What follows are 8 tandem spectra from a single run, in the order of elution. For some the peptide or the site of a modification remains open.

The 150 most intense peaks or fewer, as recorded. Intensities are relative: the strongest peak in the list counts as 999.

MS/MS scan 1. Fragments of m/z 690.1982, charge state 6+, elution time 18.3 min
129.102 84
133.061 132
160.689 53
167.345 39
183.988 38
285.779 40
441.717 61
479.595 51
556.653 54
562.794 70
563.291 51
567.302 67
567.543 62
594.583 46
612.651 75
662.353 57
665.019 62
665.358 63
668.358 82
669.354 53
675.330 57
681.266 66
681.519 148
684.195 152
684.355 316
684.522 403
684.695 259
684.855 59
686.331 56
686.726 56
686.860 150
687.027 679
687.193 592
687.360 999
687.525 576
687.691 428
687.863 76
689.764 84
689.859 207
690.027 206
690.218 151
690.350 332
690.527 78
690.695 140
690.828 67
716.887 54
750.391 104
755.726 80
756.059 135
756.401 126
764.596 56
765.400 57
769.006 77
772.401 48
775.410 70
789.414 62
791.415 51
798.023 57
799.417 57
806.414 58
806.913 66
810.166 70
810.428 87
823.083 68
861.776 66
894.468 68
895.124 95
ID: no confident match

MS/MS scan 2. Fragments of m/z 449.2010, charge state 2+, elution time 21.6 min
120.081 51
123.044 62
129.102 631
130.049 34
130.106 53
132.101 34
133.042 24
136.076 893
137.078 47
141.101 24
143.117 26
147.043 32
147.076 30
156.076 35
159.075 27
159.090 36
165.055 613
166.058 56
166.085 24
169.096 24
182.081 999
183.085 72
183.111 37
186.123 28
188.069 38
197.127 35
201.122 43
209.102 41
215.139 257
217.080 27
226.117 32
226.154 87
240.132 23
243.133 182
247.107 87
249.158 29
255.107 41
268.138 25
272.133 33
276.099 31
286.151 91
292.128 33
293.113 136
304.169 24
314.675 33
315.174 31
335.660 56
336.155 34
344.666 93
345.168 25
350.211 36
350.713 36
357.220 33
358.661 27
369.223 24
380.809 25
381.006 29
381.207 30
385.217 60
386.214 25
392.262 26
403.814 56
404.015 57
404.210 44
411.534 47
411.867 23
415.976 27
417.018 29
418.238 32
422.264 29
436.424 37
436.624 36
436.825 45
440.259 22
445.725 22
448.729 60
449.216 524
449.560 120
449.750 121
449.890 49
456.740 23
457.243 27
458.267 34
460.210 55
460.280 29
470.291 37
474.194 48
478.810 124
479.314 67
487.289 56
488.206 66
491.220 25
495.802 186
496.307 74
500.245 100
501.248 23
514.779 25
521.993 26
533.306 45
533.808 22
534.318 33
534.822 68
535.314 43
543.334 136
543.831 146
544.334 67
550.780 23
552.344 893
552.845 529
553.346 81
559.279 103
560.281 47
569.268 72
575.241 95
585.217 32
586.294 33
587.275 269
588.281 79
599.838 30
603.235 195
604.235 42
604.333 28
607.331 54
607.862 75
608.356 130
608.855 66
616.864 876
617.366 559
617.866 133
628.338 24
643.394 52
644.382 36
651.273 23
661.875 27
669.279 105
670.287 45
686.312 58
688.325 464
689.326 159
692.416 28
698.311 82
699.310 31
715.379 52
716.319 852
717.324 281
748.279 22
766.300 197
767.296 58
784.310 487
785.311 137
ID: IDRDSEY
Match probability: 95%
Backbone bonds with an ion: 6 of 6
Species: Homo sapiens
Matched peaks:
ion	m/z
y1	182.081
y5	669.279
y6	784.310
b3	385.217
b4	500.245
b5	587.275
b6	716.319
b6++	358.661
y2-H2O	293.113
y5-H2O	651.273
y6-H2O	766.300
b5-H2O	569.268
b6-H2O	698.311
a2	201.122
a3	357.220
a5	559.279
a6	688.325
int(DRDS)	474.194
int(RDSE)	488.206
Y immonium	136.076
Y immonium M+1	137.078
y1 M+1	183.085
b4 M+1	501.248
a5 M+1	560.281
b5 M+1	588.281
y5 M+1	670.287
a6 M+1	689.326
b6-H2O M+1	699.310
b6 M+1	717.324
y6-H2O M+1	767.296
y6 M+1	785.311

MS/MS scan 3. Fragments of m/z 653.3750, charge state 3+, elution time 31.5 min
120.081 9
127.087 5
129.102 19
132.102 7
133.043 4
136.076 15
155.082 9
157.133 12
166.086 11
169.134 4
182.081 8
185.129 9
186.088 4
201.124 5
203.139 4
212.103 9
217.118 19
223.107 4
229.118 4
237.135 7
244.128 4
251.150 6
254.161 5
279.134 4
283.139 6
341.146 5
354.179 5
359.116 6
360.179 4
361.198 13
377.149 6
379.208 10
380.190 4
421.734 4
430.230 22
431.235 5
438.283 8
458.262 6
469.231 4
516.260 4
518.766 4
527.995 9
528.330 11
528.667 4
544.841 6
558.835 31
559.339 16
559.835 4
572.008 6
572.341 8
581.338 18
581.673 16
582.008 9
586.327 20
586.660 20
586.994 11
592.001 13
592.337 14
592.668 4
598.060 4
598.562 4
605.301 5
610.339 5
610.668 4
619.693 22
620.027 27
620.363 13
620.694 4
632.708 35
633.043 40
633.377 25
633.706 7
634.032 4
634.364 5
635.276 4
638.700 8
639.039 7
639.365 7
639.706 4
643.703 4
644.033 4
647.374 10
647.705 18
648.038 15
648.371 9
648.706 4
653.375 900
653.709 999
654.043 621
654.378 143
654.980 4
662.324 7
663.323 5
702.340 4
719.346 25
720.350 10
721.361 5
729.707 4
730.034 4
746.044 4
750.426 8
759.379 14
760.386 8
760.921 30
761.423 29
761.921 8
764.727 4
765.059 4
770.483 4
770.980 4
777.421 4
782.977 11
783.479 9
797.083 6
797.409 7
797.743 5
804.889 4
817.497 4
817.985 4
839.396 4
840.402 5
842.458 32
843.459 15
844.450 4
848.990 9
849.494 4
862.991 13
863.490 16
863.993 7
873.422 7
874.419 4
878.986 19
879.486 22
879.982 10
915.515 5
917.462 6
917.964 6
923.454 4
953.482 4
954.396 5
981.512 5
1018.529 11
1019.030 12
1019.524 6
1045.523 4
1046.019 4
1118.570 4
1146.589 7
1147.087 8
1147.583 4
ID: unassigned

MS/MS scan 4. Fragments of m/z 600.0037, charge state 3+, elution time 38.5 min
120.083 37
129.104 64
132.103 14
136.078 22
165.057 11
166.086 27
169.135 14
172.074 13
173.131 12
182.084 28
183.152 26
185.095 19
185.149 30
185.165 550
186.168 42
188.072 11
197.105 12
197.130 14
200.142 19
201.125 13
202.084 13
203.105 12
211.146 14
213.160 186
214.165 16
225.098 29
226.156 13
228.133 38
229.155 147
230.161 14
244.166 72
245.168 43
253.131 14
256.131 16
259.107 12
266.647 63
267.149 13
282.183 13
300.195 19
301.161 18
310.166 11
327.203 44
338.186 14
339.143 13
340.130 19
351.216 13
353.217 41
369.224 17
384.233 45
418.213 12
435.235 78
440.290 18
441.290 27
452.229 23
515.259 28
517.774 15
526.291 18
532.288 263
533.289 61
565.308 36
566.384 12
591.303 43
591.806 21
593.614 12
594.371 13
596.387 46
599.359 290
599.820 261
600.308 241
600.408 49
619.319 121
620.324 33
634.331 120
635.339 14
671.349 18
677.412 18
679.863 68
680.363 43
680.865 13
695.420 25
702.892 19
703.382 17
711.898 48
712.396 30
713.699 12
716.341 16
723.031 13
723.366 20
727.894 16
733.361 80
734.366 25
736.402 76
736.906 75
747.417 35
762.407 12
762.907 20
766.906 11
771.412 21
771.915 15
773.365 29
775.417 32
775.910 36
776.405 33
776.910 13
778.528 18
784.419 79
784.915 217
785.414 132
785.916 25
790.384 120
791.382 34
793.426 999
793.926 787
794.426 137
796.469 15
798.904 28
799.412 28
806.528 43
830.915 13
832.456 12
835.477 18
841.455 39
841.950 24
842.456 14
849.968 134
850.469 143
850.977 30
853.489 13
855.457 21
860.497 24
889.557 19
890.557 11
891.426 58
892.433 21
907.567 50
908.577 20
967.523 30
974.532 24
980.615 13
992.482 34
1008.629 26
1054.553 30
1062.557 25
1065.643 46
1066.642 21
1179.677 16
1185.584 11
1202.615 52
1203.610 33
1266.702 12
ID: VINIRPITTGNSPPRY
Match probability: 90%
Backbone bonds with an ion: 14 of 15
Matched peaks:
ion	m/z
y1	182.084
y2	338.186
y3	435.235
y4	532.288
y4++	266.647
y5	619.319
y5++	310.166
y6	733.361
y7	790.384
y8	891.426
y9	992.482
y11	1202.615
y12++	679.863
y13++	736.402
y14++	793.426
y15++	849.968
b2	213.160
b3	327.203
b4	440.290
b5	596.387
b7	806.528
b8	907.567
b9	1008.629
b10	1065.643
b11	1179.677
y3-NH3	418.213
y4-NH3	515.259
y5-H2O++	301.161
y6-NH3	716.341
y7-NH3	773.365
y11-NH3	1185.584
y12-NH3++	671.349
y13-NH3++	727.894
y14-H2O++	784.419
y14-NH3++	784.915
y15-NH3++	841.455
b8-H2O	889.557
a2	185.165
a7	778.528
int(GN)	172.074
int(NS)	202.084
int(PI)	211.146
int(IN)	228.133
int(PPR)	351.216
int(NIR)	384.233
Y immonium	136.078
a2 M+1	186.168
b2 M+1	214.165
y4++ M+1	267.149
y4 M+1	533.289
y5 M+1	620.324
y12++ M+1	680.363
y12++ M+2	680.865
y6 M+1	734.366
y13++ M+1	736.906
y14-NH3++ M+1	785.414
y14-NH3++ M+2	785.916
y7 M+1	791.382
y14++ M+1	793.926
y14++ M+2	794.426
y15-NH3++ M+1	841.950
y15-NH3++ M+2	842.456
y15++ M+1	850.469
y15++ M+2	850.977
b8-H2O M+1	890.557
y8 M+1	892.433
b8 M+1	908.577
b10 M+1	1066.642
y11 M+1	1203.610

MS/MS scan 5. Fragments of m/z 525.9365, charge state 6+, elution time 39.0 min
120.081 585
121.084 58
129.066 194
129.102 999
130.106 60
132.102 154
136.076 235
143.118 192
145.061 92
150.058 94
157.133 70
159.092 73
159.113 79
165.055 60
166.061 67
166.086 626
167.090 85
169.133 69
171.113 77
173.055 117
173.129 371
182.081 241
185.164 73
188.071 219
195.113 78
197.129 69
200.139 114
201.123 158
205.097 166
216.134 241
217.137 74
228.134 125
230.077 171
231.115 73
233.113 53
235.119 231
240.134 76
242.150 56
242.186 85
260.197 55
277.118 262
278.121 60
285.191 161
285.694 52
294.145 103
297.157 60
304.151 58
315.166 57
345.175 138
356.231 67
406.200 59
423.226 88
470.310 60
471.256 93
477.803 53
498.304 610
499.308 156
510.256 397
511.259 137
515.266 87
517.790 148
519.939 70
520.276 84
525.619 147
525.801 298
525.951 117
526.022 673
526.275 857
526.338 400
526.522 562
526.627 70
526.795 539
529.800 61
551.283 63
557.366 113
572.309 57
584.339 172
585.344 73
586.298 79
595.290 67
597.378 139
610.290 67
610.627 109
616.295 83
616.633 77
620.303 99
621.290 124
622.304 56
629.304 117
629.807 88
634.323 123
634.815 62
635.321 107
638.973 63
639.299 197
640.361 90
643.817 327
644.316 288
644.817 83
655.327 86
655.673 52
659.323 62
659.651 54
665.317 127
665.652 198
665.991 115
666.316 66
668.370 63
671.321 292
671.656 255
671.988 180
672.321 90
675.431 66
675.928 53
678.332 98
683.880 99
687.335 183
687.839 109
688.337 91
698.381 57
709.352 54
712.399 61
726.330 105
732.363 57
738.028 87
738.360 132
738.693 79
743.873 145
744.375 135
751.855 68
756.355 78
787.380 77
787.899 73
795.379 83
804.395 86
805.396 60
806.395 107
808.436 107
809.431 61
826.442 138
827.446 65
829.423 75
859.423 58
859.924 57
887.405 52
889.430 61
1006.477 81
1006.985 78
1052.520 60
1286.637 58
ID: GALKGAVDGGLSIPHSTKRFPGYDSESKEF
Match probability: 99%
Backbone bonds with an ion: 16 of 29
Species: Homo sapiens
Matched peaks:
ion	m/z
y1	166.086
y3	423.226
y4	510.256
y5	639.299
y6	726.330
y13++	795.379
y15++	889.430
y16+++	638.973
y17++	1006.477
y17+++	671.321
y19+++	738.028
b2	129.066
b3	242.150
b6	498.304
b7	597.378
b8	712.399
b10	826.442
y2-H2O	277.118
y3-NH3	406.200
y5-H2O	621.290
b10-H2O	808.436
a6	470.310
int(GAV)	228.134
int(DGG)	230.077
int(GGLS)	315.166
int(ESK)	345.175
int(KGAV)	356.231
F immonium	120.081
Y immonium	136.076
F immonium M+1	121.084
y1 M+1	167.090
y2-H2O M+1	278.121
b6 M+1	499.308
y4 M+1	511.259
y17+++ M+1	671.656
y17+++ M+2	671.988
y17+++ M+3	672.321
y19+++ M+1	738.360
y19+++ M+2	738.693
b10 M+1	827.446
y17++ M+1	1006.985

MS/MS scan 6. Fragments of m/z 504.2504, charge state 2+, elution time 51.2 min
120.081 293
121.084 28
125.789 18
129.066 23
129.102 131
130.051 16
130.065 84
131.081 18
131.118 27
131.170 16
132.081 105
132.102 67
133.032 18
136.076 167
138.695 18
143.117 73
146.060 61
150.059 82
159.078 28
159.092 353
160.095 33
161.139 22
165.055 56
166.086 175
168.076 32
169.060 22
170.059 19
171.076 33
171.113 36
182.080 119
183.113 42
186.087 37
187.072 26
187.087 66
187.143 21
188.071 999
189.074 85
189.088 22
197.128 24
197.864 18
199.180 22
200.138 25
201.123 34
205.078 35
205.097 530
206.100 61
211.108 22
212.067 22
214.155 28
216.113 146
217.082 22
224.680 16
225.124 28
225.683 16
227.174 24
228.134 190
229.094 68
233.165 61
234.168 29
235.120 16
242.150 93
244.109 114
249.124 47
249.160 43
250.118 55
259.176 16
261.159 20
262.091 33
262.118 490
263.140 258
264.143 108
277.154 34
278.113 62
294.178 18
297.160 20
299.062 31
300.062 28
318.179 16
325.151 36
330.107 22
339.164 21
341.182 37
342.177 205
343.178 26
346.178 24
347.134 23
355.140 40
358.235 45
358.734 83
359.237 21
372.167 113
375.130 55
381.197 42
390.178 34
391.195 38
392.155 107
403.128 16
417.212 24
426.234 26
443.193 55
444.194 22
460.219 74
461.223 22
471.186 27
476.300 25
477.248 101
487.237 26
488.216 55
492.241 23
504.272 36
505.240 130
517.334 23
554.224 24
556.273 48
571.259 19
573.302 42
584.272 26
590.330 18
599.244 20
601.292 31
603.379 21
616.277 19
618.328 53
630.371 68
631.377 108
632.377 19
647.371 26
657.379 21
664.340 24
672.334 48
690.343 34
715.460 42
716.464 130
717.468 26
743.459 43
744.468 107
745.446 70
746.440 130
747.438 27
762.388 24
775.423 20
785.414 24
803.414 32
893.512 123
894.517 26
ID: LNNYLQGW
Match probability: 90%
Backbone bonds with an ion: 5 of 7
Species: Homo sapiens
Matched peaks:
ion	m/z
y1	205.097
y2	262.118
y3	390.178
b2	228.134
b3	342.177
b5	618.328
y1-H2O	187.087
y2-H2O	244.109
y3-H2O	372.167
b2-NH3	211.108
b3-NH3	325.151
b4-NH3	488.216
b5-NH3	601.292
a2	200.138
a5	590.330
int(NYL)	391.195
int(NNY)	392.155
int(NNYL)	505.240
Y immonium	136.076
W immonium	159.092
W immonium M+1	160.095
y1 M+1	206.100
b3 M+1	343.178

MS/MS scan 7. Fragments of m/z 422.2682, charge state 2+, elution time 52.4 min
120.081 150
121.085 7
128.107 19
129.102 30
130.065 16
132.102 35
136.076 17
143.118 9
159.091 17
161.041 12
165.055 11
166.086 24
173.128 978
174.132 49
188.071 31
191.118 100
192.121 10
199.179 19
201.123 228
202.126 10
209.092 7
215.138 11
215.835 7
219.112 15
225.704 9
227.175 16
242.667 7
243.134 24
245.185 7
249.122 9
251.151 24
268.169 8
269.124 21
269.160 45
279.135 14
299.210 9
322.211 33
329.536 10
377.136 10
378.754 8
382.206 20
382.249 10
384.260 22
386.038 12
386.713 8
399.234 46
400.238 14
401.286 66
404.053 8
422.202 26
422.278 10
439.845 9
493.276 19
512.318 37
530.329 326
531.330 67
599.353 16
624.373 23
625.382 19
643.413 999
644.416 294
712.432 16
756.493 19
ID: SLLERLL
Match probability: 95%
Backbone bonds with an ion: 6 of 6
Matched peaks:
ion	m/z
y1	132.102
y2	245.185
y3	401.286
y4	530.329
y5	643.413
y5++	322.211
y6	756.493
y6++	378.754
b2	201.123
b5	599.353
b6	712.432
y2-H2O	227.175
y3-NH3	384.260
y4-H2O	512.318
a2	173.128
int(LE-CO)	215.138
int(LE)	243.134
int(LER)	399.234
a2 M+1	174.132
b2 M+1	202.126
int(LER) M+1	400.238
y4 M+1	531.330
y5 M+1	644.416

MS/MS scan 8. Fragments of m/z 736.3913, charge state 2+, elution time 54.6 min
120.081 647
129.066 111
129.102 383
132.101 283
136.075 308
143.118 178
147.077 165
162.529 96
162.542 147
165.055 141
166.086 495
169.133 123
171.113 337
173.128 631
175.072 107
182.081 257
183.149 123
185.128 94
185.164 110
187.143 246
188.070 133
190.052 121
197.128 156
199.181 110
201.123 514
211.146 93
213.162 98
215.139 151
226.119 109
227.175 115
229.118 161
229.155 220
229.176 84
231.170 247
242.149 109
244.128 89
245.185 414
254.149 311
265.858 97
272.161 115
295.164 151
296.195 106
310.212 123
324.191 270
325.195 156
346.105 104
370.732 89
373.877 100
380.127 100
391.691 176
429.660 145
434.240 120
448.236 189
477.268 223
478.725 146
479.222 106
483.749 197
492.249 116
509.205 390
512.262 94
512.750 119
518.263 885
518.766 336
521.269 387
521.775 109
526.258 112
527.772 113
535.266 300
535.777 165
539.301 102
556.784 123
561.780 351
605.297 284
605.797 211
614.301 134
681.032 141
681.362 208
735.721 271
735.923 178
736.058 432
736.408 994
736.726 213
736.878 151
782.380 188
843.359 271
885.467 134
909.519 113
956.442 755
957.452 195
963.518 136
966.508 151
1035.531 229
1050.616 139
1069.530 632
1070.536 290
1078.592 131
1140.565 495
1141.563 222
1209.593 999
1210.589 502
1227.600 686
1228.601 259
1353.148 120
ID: SSPGQRDDLIASIL
Match probability: 98%
Backbone bonds with an ion: 7 of 13
Species: Homo sapiens
Matched peaks:
ion	m/z
y1	132.101
y2	245.185
b2	175.072
b8	843.359
b9	956.442
b9++	478.725
b10	1069.530
b10++	535.266
b11	1140.565
b12	1227.600
b12++	614.301
y2-H2O	227.175
b10-H2O++	526.258
b11-H2O++	561.780
b12-H2O	1209.593
b12-H2O++	605.297
a2	147.077
a3	244.128
int(IAS-H2O)	254.149
int(IAS)	272.161
b9++ M+1	479.222
b12-H2O++ M+1	605.797
b9 M+1	957.452
b10 M+1	1070.536
b11 M+1	1141.563
b12-H2O M+1	1210.589
b12 M+1	1228.601

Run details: The sample is from Homo sapiens. The study asks whether arginines in the RG-rich regions of the human RNA-binding protein PRRC2B are methylated. HA-tagged PRRC2B was immunoprecipitated from transfected HEK 293T cells, digested with chymotrypsin and analysed by LC-MS/MS to map methylated arginines. Conditions of this sample: strain: HEK 293T; extract: chymotrypsin digest. The peptides result from digestion with chymotrypsin. The instrument in this experiment was Q Exactive; ions were fragmented by HCD.